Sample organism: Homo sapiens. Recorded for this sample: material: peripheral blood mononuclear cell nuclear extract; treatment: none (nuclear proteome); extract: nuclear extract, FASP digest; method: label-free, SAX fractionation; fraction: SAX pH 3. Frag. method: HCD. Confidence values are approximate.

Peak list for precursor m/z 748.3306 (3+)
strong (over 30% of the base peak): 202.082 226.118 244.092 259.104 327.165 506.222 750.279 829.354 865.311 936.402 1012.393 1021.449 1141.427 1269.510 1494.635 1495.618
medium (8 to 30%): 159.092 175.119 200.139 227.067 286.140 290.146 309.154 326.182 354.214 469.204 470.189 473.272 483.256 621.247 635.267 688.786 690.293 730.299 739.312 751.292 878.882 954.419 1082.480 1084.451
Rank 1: SNGIDVYPQKEFDEDSEDR
Est. probability: 99%
Could also be: n/a
Elemental formula: C94H139N25O39; Matched intensity: 72%; Cleavages seen: 15 of 18; Organism: Homo sapiens; Precursor neutral mass: 2241.970 Da; Stretches of unproven order: S1-N2, P8-Q9, S16-E17
Fragment matches: 175.119 -> y(1), 290.146 -> y(2), 506.222 -> y(4), 621.247 -> y(5), 750.279 -> y(6), 865.311 -> y(7), 1012.393 -> y(8), 1141.427 -> y(9), 1269.510 -> y(10), 635.267 -> y(10)²⁺, 1494.635 -> y(12), 829.354 -> y(13)²⁺, 878.882 -> y(14)²⁺, 936.402 -> y(15)²⁺, 1021.449 -> y(17)²⁺, 202.082 -> b(2), 259.104 -> b(3), 690.293 -> y(11)-H2O²⁺, 739.312 -> y(12)-NH3²⁺, 469.204 -> b(5)-H2O, 470.189 -> b(5)-NH3, 226.118 -> PQ internal, 286.140 -> GID internal, 354.214 -> PQK internal, 483.256 -> PQKE internal